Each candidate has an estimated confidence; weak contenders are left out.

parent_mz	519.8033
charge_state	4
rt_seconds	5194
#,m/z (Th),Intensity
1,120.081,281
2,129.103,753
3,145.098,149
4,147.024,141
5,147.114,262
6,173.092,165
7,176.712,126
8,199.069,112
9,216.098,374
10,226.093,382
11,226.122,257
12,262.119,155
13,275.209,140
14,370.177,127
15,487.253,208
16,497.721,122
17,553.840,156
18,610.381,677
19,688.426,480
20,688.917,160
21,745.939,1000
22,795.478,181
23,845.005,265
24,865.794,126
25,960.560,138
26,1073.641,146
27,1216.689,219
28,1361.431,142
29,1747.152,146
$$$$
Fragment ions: 147.114 y1 +K | 275.209 y2 +K | 553.840 y9(2+) | 610.381 y10(2+) +I | 688.426 y12(2+) +GV | 745.939 y13(2+) +D | 795.478 y14(2+) +V | 845.005 y15(2+) +V | 173.092 b2 +AT | 487.253 b5 +SQV | 129.103 y1-H2O | 370.177 b4-H2O | 145.098 a2 | 216.098 int(SQ) | 120.081 Imm-F
Interpretation: ATSQVVDGVINRITFSIKK [99%]
Modifications: none
Theoretical neutral mass: 2075.1739 Da
Intensity explained: 69%
Backbone bonds with an ion: 9 of 18
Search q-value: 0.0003
Source protein: T-kininogen 1-like (LOC110088341, A0A6J0V005)
Protein positions: 174-192
Precursor neutral mass: 2075.184 Da

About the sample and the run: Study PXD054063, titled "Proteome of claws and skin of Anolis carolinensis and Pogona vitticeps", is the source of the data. The study's record names Anolis carolinensis and Pogona vitticeps. The sample: material: back skin. The protease used was trypsin. Fragmentation was carried out by HCD, with Orbitrap Exploris 480 as the instrument.